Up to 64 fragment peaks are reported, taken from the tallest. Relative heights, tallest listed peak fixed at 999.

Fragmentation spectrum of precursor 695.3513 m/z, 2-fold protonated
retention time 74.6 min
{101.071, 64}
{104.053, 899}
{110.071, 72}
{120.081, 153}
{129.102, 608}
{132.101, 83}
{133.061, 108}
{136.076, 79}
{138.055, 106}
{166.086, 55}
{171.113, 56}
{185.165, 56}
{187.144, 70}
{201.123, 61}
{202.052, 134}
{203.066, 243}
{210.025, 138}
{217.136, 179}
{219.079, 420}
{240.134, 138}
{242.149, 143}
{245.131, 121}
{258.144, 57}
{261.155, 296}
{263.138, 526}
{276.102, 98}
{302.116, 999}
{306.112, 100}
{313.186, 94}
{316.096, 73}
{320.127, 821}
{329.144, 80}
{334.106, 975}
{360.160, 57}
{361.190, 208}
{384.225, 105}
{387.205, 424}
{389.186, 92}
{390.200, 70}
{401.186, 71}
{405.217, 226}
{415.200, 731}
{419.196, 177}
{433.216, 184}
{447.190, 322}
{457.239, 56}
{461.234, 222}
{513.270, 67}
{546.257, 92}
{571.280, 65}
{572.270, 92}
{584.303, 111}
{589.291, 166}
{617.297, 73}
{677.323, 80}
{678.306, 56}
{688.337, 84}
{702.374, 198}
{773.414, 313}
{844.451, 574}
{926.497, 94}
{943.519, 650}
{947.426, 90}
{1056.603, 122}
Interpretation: SDMIVAAIQAEKN [90%]
Molecular formula: C58H100N16O21S; Backbone bonds with an ion: 11 of 12; From protein: Histone H1.0 (H1-0, P07305); Organism: Homo sapiens; Specificity: one end was not made by the enzyme
Fragment matches:
{101.071, 64} (imm Q)
{104.053, 899} (imm M)
{110.071, 72} (none)
{120.081, 153} (none)
{129.102, 608} (none)
{132.101, 83} (none)
{133.061, 108} (y1)
{136.076, 79} (none)
{138.055, 106} (none)
{166.086, 55} (none)
{171.113, 56} (internal VA)
{185.165, 56} (none)
{187.144, 70} (none)
{201.123, 61} (none)
{202.052, 134} (none)
{203.066, 243} (b2)
{210.025, 138} (none)
{217.136, 179} (internal MI-CO)
{219.079, 420} (none)
{240.134, 138} (internal EK-H2O)
{242.149, 143} (internal IQ)
{245.131, 121} (internal MI)
{258.144, 57} (internal EK)
{261.155, 296} (y2)
{263.138, 526} (none)
{276.102, 98} (none)
{302.116, 999} (none)
{306.112, 100} (a3)
{313.186, 94} (internal AIQ)
{316.096, 73} (b3-H2O)
{320.127, 821} (none)
{329.144, 80} (internal QAE)
{334.106, 975} (b3)
{360.160, 57} (internal DMI)
{361.190, 208} (none)
{384.225, 105} (internal AAIQ)
{387.205, 424} (none)
{389.186, 92} (none)
{390.200, 70} (y3)
{401.186, 71} (none)
{405.217, 226} (none)
{415.200, 731} (none)
{419.196, 177} (a4)
{433.216, 184} (none)
{447.190, 322} (b4)
{457.239, 56} (internal QAEK)
{461.234, 222} (y4)
{513.270, 67} (none)
{546.257, 92} (b5)
{571.280, 65} (y5-H2O)
{572.270, 92} (y5-NH3)
{584.303, 111} (none)
{589.291, 166} (y5)
{617.297, 73} (b6)
{677.323, 80} (none)
{678.306, 56} (none)
{688.337, 84} (b7)
{702.374, 198} (y6)
{773.414, 313} (y7)
{844.451, 574} (y8)
{926.497, 94} (y9-NH3)
{943.519, 650} (y9)
{947.426, 90} (none)
{1056.603, 122} (y10)

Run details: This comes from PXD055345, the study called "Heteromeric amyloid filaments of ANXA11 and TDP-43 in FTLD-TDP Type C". Sample from Homo sapiens. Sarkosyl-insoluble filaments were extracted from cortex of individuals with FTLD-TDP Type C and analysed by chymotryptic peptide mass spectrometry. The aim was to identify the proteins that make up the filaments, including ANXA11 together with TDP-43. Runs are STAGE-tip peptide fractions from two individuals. Sample conditions: material: prefrontal cortex, sarkosyl-insoluble filament extract; clinical group: FTLD-TDP type C; extract: sarkosyl-insoluble, chymotrypsin digest; fraction: 2. Proteins were subjected to digestion with chymotrypsin. Acquisition details: instrument Q Exactive Plus, fragmentation HCD.